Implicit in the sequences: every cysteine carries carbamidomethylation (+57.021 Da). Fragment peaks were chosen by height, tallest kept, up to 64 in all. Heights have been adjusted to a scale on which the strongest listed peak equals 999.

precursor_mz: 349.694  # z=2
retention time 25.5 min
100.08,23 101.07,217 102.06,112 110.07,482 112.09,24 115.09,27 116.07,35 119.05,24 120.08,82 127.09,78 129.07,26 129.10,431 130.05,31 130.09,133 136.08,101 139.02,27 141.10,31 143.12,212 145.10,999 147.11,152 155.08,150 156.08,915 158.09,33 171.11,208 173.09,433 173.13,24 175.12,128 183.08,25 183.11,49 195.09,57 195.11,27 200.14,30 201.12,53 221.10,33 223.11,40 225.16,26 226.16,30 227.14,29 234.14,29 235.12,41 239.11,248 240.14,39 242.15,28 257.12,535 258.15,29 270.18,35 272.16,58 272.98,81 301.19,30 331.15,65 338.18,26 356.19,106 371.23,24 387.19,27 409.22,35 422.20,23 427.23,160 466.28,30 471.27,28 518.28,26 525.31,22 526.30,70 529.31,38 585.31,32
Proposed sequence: TAVAVTH
Posterior probability: 98%
Close rivals: none close
PTMs: none | Share of listed intensity explained: 66% | Bonds covered: 5 of 6 | Measured neutral mass: 697.373 Da
Fragment ions:
- y1 +H, 156.08
- y2 +T, 257.12
- y3 +V, 356.19
- y4 +A, 427.23
- y5 +V, 526.30
- b2 +TA, 173.09
- b3 +V, 272.16
- y2-H2O, 239.11
- y3-H2O, 338.18
- y4-H2O, 409.22
- b2-H2O, 155.08
- a2, 145.10
- internal-AV-CO, 143.12
- internal-AV, 171.11
- internal-VT-CO, 173.13
- internal-VT-H2O, 183.11
- internal-VT, 201.12
- internal-AVA, 242.15
- internal-VAV, 270.18
- internal-VAVT, 371.23
- imm H, 110.07

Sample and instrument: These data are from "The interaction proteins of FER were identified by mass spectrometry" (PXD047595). Organism of origin: Arabidopsis thaliana. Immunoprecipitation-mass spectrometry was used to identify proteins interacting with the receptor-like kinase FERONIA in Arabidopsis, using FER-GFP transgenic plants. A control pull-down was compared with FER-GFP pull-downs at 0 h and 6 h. Digestion was done with trypsin. The instrument was Q Exactive Plus, and the fragmentation method was HCD.